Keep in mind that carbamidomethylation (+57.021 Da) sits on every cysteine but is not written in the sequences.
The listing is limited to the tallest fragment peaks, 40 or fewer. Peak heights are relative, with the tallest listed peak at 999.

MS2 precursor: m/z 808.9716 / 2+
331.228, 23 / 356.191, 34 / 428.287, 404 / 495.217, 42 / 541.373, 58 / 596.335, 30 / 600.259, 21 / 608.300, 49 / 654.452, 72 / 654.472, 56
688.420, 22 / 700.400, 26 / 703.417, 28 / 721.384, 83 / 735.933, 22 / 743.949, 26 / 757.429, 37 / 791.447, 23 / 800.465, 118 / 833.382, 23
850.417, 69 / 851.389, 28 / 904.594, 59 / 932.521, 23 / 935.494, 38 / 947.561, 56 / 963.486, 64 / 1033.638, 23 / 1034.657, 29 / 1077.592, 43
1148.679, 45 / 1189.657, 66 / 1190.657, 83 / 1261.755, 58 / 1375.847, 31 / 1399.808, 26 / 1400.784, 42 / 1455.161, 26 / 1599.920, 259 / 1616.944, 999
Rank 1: NQILDEHILIPLAK
Confidence: confident, 99%
Alternatives: n/a
Modified residues: none
Elemental formula: C74H125N19O21
Calculated monoisotopic mass: 1615.9297 Da
Explained intensity: 72%
Bond coverage: 11 of 13
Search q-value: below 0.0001
Protein match: Transporter, CPA2 family (SAMN05444388_102239, A0A1M5ITT9)
Location: 412-425
Species: Flavobacterium johnsoniae
Observed mass: 1615.929 Da
Peak annotations: 331.228 is y3 | 356.191 is b3 | 428.287 is y4 | 495.217 is int. LDEH | 541.373 is y5 | 654.452 is y6 | 700.400 is b12^2 | 735.933 is b13^2 | 800.465 is precursor-NH3^2 | 833.382 is b7-NH3 | 850.417 is b7 | 904.594 is y8 | 935.494 is a8 | 963.486 is b8 | 1033.638 is y9 | 1148.679 is y10 | 1189.657 is b10 | 1190.657 is b10 M+1 | 1261.755 is y11 | 1399.808 is b12 | 1616.944 is precursor

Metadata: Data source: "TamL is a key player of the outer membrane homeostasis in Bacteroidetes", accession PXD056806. The sample was obtained from Flavobacterium johnsoniae. The sample: medium: CYE medium. The enzyme used for digestion was trypsin. Data acquired on timsTOF Pro.